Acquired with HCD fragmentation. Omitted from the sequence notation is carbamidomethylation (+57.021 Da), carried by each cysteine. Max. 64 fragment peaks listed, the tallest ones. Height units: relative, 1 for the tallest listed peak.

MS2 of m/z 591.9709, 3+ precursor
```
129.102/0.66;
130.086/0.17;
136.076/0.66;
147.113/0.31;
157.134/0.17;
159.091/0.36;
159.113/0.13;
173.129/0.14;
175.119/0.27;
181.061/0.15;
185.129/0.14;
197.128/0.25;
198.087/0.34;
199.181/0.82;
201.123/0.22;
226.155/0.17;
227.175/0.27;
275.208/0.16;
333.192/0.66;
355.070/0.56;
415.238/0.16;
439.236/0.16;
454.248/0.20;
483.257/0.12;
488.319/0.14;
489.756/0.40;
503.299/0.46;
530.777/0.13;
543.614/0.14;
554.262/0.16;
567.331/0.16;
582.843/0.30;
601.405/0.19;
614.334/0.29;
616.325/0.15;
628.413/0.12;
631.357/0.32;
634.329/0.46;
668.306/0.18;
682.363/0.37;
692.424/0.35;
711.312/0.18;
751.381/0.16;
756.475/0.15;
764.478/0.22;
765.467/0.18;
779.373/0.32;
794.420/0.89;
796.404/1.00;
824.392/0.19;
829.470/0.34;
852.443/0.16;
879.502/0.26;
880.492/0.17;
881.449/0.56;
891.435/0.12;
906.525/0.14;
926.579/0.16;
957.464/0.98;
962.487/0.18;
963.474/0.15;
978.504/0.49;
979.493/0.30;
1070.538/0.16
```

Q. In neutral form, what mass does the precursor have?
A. 1772.891 Da, from (m/z − 1.00728) × 3.

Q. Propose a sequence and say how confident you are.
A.
1. KPPMIDNPSYQGIWK (99%)

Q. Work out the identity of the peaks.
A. 129.102 -> y1-18 | 130.086 -> y1-17 | 136.076 -> Imm-Y | 147.113 -> y1 | 159.091 -> Imm-W | 226.155 -> b2 | 333.192 -> y2 | 439.236 -> internal PPMI | 454.248 -> b4 | 489.756 -> y8(2+) | 503.299 -> y4 | 554.262 -> internal PPMID | 567.331 -> b5 | 614.334 -> y5-17 | 631.357 -> y5 | 668.306 -> internal PPMIDN | 682.363 -> b6 | 779.373 -> b7-17 | 794.420 -> y6 | 796.404 -> b7 | 881.449 -> y7 | 978.504 -> y8